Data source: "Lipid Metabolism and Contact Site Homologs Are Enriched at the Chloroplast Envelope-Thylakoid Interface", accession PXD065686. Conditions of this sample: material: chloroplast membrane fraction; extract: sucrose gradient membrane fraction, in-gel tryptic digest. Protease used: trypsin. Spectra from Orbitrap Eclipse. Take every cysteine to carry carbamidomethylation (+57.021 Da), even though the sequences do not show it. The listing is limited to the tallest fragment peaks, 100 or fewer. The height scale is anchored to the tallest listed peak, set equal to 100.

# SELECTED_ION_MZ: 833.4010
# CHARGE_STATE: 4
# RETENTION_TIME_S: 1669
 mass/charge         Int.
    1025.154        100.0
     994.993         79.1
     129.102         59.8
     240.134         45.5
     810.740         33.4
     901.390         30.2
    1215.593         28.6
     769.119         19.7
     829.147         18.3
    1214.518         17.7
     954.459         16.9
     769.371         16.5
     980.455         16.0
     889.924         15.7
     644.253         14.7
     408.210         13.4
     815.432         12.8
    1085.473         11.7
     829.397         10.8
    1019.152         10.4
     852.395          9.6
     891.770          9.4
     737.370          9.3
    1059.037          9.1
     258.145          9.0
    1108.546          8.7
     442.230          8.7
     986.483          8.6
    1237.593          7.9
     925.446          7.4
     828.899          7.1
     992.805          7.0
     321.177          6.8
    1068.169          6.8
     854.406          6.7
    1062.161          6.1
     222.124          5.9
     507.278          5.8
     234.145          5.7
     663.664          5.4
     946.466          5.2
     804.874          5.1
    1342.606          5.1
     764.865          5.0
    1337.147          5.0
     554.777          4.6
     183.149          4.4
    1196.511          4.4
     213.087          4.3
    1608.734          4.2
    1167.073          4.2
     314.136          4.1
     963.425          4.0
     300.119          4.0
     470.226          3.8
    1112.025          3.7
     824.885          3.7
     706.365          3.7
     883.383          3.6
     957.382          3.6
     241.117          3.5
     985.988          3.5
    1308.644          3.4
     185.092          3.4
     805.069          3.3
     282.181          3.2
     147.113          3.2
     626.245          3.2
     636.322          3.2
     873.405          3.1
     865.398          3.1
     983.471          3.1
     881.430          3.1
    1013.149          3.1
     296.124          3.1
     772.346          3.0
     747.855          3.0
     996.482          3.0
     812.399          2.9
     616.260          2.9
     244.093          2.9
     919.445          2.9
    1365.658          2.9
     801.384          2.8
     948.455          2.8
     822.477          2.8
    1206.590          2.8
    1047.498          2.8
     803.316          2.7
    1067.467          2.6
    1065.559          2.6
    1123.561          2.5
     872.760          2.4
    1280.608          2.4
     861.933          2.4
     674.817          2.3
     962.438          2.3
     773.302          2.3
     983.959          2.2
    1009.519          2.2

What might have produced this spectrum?
KEPDSTGGEPSEKPIAVNEQEKQDTEVSSSK
Match probability: 0.99

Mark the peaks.
129.102 → y1-H2O
147.113 → y1
185.092 → int(PS)
213.087 → int(PD)
234.145 → y2
240.134 → b2-H2O
241.117 → b2-NH3
244.093 → int(NE)
258.145 → b2
282.181 → int(PIA)
296.124 → int(EPS-H2O)
300.119 → int(PDS)
314.136 → int(EPS)
321.177 → y3
408.210 → y4
442.230 → a4
470.226 → b4
507.278 → y5
554.777 → y10^2
636.322 → y6
663.664 → y18^3
674.817 → y12-NH3^2
706.365 → y19^3
737.370 → y7
747.855 → y13^2
769.119 → y29^4
769.371 → y29^4+i
772.346 → b8
804.874 → y14^2
810.740 → y22^3
812.399 → b16^2
828.899 → precursor-H2O^4
829.147 → precursor-NH3^4
829.397 → precursor-NH3^4+i
852.395 → y8
854.406 → y15^2
861.933 → b17^2
872.760 → y24^3
883.383 → b9-H2O
889.924 → y16^2
891.770 → y25^3
901.390 → b9
925.446 → y26^3
946.466 → y17^2
954.459 → y27^3
962.438 → y9-H2O
963.425 → y9-NH3
980.455 → y9
983.471 → b19^2
985.988 → y18-H2O^2
986.483 → y18-NH3^2
992.805 → y28^3
994.993 → y18^2
1025.154 → y29^3
1047.498 → b20^2
1059.037 → y19^2
1062.161 → b30^3
1067.467 → b11-H2O
1068.169 → y30^3
1085.473 → b11
1108.546 → y10
1112.025 → b21^2
1123.561 → y20^2
1167.073 → y21^2
1196.511 → b12-H2O
1206.590 → y22-H2O^2
1214.518 → b12
1215.593 → y22^2
1237.593 → y11
1308.644 → y24^2
1337.147 → y25^2
1342.606 → b13
1365.658 → y12
1608.734 → y14